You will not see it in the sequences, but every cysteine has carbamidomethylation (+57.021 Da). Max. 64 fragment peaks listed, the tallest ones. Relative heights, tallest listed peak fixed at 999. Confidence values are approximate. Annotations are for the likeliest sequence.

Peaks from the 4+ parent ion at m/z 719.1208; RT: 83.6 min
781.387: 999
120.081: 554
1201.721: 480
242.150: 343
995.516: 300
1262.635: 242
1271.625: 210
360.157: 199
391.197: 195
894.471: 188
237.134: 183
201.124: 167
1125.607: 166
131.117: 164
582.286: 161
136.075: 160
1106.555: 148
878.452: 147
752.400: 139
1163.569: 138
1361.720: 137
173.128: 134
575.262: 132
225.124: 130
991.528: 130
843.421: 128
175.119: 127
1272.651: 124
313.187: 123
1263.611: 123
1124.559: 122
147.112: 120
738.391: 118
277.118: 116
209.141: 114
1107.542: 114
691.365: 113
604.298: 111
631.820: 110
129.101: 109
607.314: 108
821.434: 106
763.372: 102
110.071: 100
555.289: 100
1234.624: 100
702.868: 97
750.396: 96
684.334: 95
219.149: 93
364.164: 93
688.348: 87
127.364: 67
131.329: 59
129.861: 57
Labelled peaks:
147.11 → y1 +K
555.29 → y5
684.33 → y6 +E
781.39 → y7 +P
391.20 → y7++
894.47 → y8 +L
995.52 → y9 +T
1124.56 → y10 +E
1271.63 → y11 +F
242.15 → b2 +LQ
313.19 → b3 +A
702.87 → b13++
752.40 → b14++ +V
129.10 → y1-H2O
201.12 → y2-NH3
763.37 → y7-H2O
1106.56 → y10-H2O
1107.54 → y10-NH3
1272.65 → y23-NH3++
225.12 → b2-NH3
277.12 → FE internal
364.16 → PEH internal
110.07 → imm. H
120.08 → imm. F
Call: LQAALEQEHLVDGVVFETLPEHAEAK [fairly confident]
Elemental formula: C128H201N33O42
Theoretical neutral mass: 2872.4607 Da
Explained intensity: 53%
Backbone bonds with an ion: 12 of 25
Organism: Toxoplasma gondii
Observed mass: 2872.454 Da
Order taken from the database: L1-Q2, A4-G13, H22-A25

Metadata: Material from Toxoplasma gondii ME49 was analysed. Proteolysis was carried out with trypsin. What were the spectra measured on? Orbitrap Eclipse.